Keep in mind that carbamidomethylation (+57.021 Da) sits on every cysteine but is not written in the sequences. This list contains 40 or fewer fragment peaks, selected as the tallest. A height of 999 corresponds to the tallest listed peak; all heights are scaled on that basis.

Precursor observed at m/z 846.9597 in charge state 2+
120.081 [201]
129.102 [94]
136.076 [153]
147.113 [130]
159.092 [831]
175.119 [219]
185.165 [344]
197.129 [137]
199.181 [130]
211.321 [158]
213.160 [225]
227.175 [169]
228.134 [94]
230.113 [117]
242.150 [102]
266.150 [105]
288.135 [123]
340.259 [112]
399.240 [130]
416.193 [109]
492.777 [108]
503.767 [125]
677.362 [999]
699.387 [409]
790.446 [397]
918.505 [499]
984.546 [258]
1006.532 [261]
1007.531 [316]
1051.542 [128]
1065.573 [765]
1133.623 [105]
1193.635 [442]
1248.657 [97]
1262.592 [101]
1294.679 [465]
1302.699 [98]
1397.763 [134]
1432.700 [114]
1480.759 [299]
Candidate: LVWTQFQLPELYR (prob. 99%)
Precursor error: +0.8 ppm | Bond coverage: 8 of 12 | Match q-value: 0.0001 | Taxon: Synechocystis sp. | Order taken from the database: L1-V2, P9-Y12
Annotation: 175.119 is y(1) | 677.362 is y(5) | 790.446 is y(6) | 918.505 is y(7) | 1065.573 is y(8) | 1193.635 is y(9) | 1294.679 is y(10) | 1480.759 is y(11) | 213.160 is b(2) | 399.240 is b(3) | 185.165 is a(2) | 230.113 is TQ internal | 242.150 is QL internal | 288.135 is WT internal | 416.193 is WTQ internal | 120.081 is immonium F | 136.076 is immonium Y | 159.092 is immonium W

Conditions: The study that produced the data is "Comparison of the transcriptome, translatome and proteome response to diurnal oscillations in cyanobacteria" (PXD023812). The material is from Synechocystis sp. PCC 6803 substr. GT-I. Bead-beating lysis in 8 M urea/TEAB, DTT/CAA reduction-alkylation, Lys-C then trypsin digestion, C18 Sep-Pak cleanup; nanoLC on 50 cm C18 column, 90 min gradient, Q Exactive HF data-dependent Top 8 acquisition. Sample details: strain: PCC 6803 substrain GT-I; material: cells; medium: BG-11; setting: turbidostat photobioreactor, artificial day-night light regime, 7% CO2. Digestion of the proteins employed trypsin. Instrument: Q Exactive HF; fragmentation: HCD.